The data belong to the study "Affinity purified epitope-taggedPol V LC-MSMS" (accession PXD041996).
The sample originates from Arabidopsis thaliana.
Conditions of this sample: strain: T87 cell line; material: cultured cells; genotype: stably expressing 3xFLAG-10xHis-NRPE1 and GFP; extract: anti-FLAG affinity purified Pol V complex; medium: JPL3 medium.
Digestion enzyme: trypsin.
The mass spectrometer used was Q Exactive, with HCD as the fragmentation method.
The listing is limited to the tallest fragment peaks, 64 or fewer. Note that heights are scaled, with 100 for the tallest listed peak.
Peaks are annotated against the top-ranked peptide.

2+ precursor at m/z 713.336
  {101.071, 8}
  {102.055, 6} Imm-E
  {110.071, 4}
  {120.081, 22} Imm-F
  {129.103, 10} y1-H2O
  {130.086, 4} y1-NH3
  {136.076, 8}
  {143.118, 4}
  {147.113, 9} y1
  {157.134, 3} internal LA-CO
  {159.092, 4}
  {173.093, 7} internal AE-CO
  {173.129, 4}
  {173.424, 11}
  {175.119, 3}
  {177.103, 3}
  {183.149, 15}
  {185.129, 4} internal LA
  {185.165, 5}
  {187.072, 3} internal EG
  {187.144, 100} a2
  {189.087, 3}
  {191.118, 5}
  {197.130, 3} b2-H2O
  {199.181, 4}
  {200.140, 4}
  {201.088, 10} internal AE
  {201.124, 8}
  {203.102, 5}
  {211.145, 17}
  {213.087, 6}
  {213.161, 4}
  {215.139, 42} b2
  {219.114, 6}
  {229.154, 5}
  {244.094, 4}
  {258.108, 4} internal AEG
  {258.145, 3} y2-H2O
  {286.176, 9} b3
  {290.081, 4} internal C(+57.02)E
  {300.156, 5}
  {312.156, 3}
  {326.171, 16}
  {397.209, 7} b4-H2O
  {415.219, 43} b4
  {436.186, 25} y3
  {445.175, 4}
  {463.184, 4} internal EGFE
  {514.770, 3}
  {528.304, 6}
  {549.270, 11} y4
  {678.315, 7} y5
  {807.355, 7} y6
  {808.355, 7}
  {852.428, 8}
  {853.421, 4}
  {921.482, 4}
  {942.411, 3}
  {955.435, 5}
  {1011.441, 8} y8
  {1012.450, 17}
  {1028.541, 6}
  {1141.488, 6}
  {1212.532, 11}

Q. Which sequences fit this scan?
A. TLAEGFEEIC(+57.02)EK, probability 0.99

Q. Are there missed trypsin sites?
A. No missed cleavages.

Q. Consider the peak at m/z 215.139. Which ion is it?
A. m/z 215.139 = b2; the first 2 residues (TL), charge 1+.

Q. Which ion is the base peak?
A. The peak at m/z 187.144 comes from a2, that is, the first 2 residues (TL), charge 1+, minus CO.

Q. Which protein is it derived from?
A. T3F20.1 protein (T3F20.1, Q9LPI3), residues 661 to 672 (shared; other genes: 7).